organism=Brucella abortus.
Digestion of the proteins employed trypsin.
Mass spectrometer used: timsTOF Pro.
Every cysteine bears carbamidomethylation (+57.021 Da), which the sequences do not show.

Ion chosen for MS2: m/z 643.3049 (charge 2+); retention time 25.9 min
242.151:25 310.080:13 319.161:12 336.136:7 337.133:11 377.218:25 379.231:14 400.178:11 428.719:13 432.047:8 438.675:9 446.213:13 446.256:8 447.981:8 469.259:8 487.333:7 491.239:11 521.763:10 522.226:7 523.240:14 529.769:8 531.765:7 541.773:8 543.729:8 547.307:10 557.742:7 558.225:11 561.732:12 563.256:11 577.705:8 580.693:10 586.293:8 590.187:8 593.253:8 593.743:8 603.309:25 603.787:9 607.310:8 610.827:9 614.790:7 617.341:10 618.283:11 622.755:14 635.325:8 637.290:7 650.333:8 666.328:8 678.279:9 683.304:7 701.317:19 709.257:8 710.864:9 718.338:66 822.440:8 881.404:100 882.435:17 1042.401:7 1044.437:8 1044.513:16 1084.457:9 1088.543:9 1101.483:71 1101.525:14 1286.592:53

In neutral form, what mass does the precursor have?
1284.595 Da. Working: subtract the proton mass 1.00728 from the m/z, then multiply by 2.

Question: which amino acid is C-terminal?
Lysine, i.e. K.

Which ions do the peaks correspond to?
319.161 (y3) | 603.309 (y6) | 718.338 (y7) | 881.404 (y8) | 1101.483 (y10) | 242.151 (b3) | 683.304 (b6) | 701.317 (y7-NH3) | 1084.457 (y10-NH3)

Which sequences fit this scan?
ALGYYDGNIDGK
Match probability: 0.99

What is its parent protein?
Hypothetical transglycosylase (BruAb2_0070, Q57A13), residues 366 to 377.